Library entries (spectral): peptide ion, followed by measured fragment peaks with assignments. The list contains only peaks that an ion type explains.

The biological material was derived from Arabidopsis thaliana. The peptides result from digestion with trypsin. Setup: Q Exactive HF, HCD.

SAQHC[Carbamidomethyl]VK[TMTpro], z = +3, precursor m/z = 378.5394
	{451.320, 999} y(1)
	{110.072, 835} H immonium
	{710.419, 278} y(3)
	{550.389, 259} y(2)
	{305.214, 248} tag ion
	{159.077, 193} b(2)
	{424.243, 98} y(4)^2+
	{101.071, 68} Q immonium
	{337.162, 60} internal AQH
	{426.155, 59} internal QHC[Carbamidomethyl]
	{424.194, 35} b(4)
	{396.201, 30} a(4)
	{497.193, 26} internal AQHC[Carbamidomethyl]
	{141.066, 25} b(2)-H2O
Probability correct: 99%

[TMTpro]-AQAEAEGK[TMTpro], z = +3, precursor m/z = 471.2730
	{451.320, 999} y(1)
	{508.342, 879} y(2)
	{504.310, 581} b(2)
	{102.055, 497} E immonium
	{575.347, 481} b(3)
	{376.252, 335} b(1)
	{704.390, 276} b(4)
	{305.214, 267} tag ion
	{201.087, 187} internal AE
	{637.384, 139} y(3)
	{173.092, 128} internal AE-CO
	{226.164, 95} y(1)^2+
	{708.421, 91} y(4)
	{547.352, 85} a(3)
	{254.675, 71} y(2)^2+
	{101.071, 69} Q immonium
	{676.393, 66} a(4)
	{619.374, 64} y(3)-H2O
	{183.077, 58} internal AE-H2O
	{476.317, 52} a(2)
	{775.428, 47} b(5)
	{348.257, 44} a(1)
	{558.322, 40} b(3)-NH3
Probability correct: 99%

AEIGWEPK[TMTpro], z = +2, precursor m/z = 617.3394
	{548.373, 999} y(2)
	{451.320, 319} y(1)
	{201.087, 290} b(2)
	{159.092, 263} W immonium
	{244.108, 214} internal GW
	{659.405, 141} y(3)-H2O
	{173.092, 133} a(2)
	{305.214, 98} tag ion
	{216.113, 78} internal GW-CO
	{102.055, 74} E immonium
	{677.416, 71} y(3)
	{373.150, 55} internal GWE
	{357.193, 45} internal IGW
	{486.235, 42} internal EIGW
	{920.514, 41} y(5)
	{371.192, 39} b(4)
	{199.108, 32} internal EP-CO
	{686.315, 30} b(6)
	{316.130, 30} internal WE
	{227.102, 28} internal EP
	{171.113, 28} internal IG
	{209.092, 23} internal EP-H2O
	{243.134, 23} internal EI
	{300.155, 23} internal EIG
Probability correct: 90%